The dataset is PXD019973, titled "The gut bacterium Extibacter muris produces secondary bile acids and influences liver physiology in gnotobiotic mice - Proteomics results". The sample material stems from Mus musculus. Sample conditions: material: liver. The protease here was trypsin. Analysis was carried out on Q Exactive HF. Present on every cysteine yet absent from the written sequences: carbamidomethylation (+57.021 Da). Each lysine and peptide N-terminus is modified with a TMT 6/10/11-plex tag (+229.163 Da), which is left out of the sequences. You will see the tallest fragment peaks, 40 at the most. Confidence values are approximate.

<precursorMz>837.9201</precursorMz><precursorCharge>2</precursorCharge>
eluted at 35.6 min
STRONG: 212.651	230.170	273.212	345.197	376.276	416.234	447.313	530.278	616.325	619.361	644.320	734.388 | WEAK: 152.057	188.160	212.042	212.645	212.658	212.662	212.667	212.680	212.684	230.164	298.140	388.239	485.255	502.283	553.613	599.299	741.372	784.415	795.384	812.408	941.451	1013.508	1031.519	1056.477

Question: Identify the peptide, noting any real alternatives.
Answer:
#1 DANNPAEN(deam)GDAK: 99%

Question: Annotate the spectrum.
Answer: 230.17 tag ion, 298.14 internal PAE, 345.20 b1, 376.28 y1, 388.24 a2, 416.23 b2, 447.31 y2, 502.28 a3, 530.28 b3, 616.33 a4, 619.36 y4, 644.32 b4, 734.39 y5, 741.37 b5, 784.42 a6, 795.38 b6-NH3, 812.41 b6, 941.45 b7, 1013.51 y8-H2O, 1031.52 y8, 1056.48 b8

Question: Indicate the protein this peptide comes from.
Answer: Non-histone chromosomal protein HMG-17 (Hmgn2, P09602), residues 65 to 76 (not unique: other genes encoding it, 1).